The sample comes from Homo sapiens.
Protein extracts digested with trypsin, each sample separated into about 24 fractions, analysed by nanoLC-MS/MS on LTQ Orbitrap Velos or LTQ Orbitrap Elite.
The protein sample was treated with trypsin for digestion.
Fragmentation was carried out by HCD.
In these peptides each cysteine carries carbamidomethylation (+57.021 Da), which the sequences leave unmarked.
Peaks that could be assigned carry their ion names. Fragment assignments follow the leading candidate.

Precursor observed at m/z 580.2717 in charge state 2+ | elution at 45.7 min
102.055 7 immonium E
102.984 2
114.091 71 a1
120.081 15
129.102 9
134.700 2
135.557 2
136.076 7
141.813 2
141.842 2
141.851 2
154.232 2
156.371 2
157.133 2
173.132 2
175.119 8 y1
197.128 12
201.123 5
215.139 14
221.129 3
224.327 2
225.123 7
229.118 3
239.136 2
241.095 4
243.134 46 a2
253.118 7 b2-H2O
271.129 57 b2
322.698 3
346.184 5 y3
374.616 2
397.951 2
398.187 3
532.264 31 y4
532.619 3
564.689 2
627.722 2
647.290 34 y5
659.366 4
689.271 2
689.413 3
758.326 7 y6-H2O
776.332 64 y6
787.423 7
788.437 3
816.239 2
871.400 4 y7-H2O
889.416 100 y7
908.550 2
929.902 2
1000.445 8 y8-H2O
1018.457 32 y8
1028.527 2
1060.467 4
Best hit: [Acetyl]-VELEDWNGR (99%)
Chemical formula: C50H74N14O18; Calculated mass: 1158.5306 Da; Precursor error: -1.5 ppm; Source protein: Fibrinogen gamma chain (FGG, P02679); Location: 274-282; Neutral mass: 1158.529 Da